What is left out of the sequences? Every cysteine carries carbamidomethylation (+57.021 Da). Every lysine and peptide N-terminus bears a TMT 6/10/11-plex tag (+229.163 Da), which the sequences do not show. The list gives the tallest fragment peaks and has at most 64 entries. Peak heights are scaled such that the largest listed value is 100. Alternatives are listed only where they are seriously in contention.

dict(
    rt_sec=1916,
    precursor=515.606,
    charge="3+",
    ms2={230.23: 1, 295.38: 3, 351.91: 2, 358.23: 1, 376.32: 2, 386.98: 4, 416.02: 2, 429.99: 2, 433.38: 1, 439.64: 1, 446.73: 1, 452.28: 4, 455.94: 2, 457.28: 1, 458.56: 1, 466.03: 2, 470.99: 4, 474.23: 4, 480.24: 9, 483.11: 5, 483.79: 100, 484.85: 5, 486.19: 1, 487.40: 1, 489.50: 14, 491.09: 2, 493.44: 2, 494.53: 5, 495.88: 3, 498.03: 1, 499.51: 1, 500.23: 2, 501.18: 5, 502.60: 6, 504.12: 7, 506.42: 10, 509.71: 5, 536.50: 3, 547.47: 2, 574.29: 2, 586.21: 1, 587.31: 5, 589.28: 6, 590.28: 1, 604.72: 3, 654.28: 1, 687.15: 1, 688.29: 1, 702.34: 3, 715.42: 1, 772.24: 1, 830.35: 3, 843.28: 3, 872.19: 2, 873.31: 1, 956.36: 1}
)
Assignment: EDIQGALHNYR, 0.99
Molecular formula: C64[13C]4H106N19[15N]O21
Intensity explained: 17%
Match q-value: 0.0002
Source protein: Epidermal growth factor receptor kinase substrate 8-like protein 1 (EPS8L1, Q8TE68)
Location: 149-159
Protein's organism: Homo sapiens
Precursor neutral mass: 1543.796 Da
Order not fixed by the main ion series: E1-D2, G5-A6, N9-R11
Ion assignments:
- 452.28: y3
- 474.23: b2
- 480.24: y8(2+)
- 509.71: p-H2O(3+)
- 536.50: y9(2+)
- 587.31: b3
- 589.28: y4
- 590.28: y4 iso1
- 702.34: y5
- 830.35: y7
- 843.28: b6

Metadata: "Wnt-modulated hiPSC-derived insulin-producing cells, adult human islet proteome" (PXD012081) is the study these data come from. Origin (species): Homo sapiens. Recorded for this sample: run type: fraction series; material: hiPSC-derived pancreatic endocrine cells and adult pancreatic islets (mixed in TMT pool); extract: basic pH reversed-phase peptide fraction. Digestion: trypsin. The measurements used Orbitrap Fusion as the mass spectrometer and CID for fragmentation. Low-resolution MS/MS; allow 0.5 m/z on fragment masses.